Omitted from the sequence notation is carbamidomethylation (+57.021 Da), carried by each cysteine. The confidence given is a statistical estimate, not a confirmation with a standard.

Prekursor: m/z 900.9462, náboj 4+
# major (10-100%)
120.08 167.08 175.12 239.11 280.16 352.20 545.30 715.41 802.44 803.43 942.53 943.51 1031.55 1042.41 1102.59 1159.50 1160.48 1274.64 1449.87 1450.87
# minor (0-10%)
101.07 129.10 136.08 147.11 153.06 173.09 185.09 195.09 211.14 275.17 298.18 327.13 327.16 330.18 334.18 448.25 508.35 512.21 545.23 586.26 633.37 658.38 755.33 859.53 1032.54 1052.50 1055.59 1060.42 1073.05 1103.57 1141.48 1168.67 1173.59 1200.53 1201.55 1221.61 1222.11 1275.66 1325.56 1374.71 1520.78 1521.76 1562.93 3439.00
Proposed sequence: LGCSPAN(deam)GNSTVPSLPDNNALFVTAAQTSGLPSSVR
How sure: fair
Also possible: LGCSPANGN(deam)STVPSLPDNNALFVTAAQTSGLPSSVR [speculative]
Observed mass: 3599.756 Da
Labelled peaks, assuming the first: 545.30 (y5), 802.44 (y8), 715.41 (y7), 1159.50 (b12), 175.12 (y1), 1031.55 (y10), 120.08 (Imm-F), 1102.59 (y11), 280.16 (internal TVP-H2O), 1042.41 (b11-H2O), 1141.48 (b12-H2O), 512.21 (internal PDNNA), 1222.11 (y24++ iso1), 1073.05 (y21++), 1221.61 (y24++), 1520.78 (y15), 298.18 (internal TVP), 101.07 (Imm-Q), 1325.56 (b14-H2O), 327.13 (internal PDN), 586.26 (b6), 1060.42 (b11), 448.25 (y4), 658.38 (y6)

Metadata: The specimen is from Homo sapiens. Enzyme: trypsin. Fragmentation method: HCD.